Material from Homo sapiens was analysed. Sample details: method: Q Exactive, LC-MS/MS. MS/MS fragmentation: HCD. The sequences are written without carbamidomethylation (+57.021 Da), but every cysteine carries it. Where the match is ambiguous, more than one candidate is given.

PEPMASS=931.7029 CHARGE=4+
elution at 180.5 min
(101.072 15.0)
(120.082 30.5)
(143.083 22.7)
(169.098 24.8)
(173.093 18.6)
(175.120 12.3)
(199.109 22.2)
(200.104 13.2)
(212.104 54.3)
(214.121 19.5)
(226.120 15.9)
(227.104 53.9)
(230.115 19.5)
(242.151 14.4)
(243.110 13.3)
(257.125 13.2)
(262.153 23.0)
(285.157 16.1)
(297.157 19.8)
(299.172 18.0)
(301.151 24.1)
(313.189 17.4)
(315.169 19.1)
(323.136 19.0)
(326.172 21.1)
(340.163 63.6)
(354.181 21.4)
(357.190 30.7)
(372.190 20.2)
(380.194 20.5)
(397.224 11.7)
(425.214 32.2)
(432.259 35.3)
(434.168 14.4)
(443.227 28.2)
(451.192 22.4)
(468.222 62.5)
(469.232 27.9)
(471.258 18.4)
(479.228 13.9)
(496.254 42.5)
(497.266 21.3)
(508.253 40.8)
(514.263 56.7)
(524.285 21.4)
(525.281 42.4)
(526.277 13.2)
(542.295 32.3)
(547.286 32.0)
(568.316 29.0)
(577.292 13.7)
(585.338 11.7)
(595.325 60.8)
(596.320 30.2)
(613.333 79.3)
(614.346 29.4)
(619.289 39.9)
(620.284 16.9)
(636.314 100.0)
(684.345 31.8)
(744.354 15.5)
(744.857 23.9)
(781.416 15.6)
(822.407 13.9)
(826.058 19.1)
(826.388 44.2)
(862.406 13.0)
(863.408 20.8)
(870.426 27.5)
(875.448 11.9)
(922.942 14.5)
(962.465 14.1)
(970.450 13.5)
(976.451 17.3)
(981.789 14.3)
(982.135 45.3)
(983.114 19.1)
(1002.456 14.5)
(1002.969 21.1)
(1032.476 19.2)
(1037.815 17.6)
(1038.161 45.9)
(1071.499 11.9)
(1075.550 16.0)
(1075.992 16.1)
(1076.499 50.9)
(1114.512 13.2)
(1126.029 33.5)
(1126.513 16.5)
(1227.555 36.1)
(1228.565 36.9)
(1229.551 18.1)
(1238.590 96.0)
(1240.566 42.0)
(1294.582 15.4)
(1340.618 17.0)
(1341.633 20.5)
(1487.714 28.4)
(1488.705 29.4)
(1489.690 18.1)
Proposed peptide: AAATQAVPAPNQQPEVFCN[Deamidated]QIFINNEWHDAVSR (prob. 0.50); alternatively AAATQAVPAPNQQPEVFCNQ[Deamidated]IFINNEWHDAVSR (prob. 0.45)
Source protein: Aldehyde dehydrogenase, mitochondrial (ALDH2, P05091)
Residues: 19-51
Precursor neutral mass: 3722.782 Da
Annotation for the leading candidate: 175.120 (y1) | 262.153 (y2) | 432.259 (y4) | 547.286 (y5) | 684.345 (y6) | 870.426 (y7) | 1227.555 (y10) | 1340.618 (y11) | 1487.714 (y12) | 744.354 (y12 2+) | 1002.456 (y16 2+) | 1075.992 (y17 2+) | 1238.590 (y20 2+) | 826.058 (y20 3+) | 981.789 (y24 3+) | 1037.815 (y26 3+) | 143.083 (b2) | 214.121 (b3) | 315.169 (b4) | 443.227 (b5) | 514.263 (b6) | 613.333 (b7) | 781.416 (b9) | 1229.551 (y20-H2O 2+) | 297.157 (b4-H2O) | 425.214 (b5-H2O) | 496.254 (b6-H2O) | 595.325 (b7-H2O) | 585.338 (a7) | 299.172 (internal-QAV) | 301.151 (internal-ATQ) | 326.172 (internal-PEV) | 340.163 (internal-PNQ) | 354.181 (internal-QQP) | 372.190 (internal-AATQ) | 380.194 (internal-PAPN) | 468.222 (internal-PNQQ) | 508.253 (internal-PAPNQ) | 636.314 (internal-PAPNQQ) | 101.072 (Imm-Q) | 120.082 (Imm-F) | 744.857 (y12 2+ 13C) | 826.388 (y20 3+ 13C) | 1228.565 (y10 13C) | 1488.705 (y12 13C)